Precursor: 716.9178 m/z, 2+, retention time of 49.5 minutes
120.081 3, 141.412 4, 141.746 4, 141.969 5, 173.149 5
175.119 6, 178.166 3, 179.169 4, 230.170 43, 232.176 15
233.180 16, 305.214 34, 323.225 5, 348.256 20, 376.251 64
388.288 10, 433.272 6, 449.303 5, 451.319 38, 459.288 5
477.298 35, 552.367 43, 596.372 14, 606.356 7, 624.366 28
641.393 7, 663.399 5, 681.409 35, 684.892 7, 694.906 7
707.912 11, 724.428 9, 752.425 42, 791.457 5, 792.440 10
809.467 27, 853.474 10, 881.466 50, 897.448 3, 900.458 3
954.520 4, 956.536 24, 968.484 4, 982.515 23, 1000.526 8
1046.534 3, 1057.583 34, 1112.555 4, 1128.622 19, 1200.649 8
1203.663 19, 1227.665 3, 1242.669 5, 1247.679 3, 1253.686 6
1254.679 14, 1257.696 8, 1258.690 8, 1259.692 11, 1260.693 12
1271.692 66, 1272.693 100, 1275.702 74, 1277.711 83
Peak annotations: y(1) +K(tmtpro) 451.319; y(2) +T 552.367; y(3) +E 681.409; y(4) +Q 809.467; y(5) +F 956.536; y(6) +T 1057.583; b(1) +(tmtpro)-A 376.251; b(2) +T 477.298; b(3) +F 624.366; b(4) +Q 752.425; b(5) +E 881.466; b(6) +T 982.515; y(3)-H2O 663.399; y(4)-H2O 791.457; y(4)-NH3 792.440; b(2)-H2O 459.288; b(3)-H2O 606.356; a(1) 348.256; a(2) 449.303; a(3) 596.372; a(4) 724.428; a(5) 853.474; a(6) 954.520; p-H2O^2 707.912; imm(F) 120.081; intact tag 305.214
Best match: (tmtpro)-ATFQETK(tmtpro)
Confidence: very high
PTMs: a TMTpro tag on the N-terminus and a TMTpro tag on K7
Calculated monoisotopic mass: 1431.8219 Da
Explained intensity: 49%
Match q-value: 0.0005
Organism: Homo sapiens
Measured neutral mass: 1431.821 Da

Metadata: The sample was prepared from Homo sapiens. The protease here was trypsin. How were the spectra acquired? On Orbitrap Exploris 480, using HCD.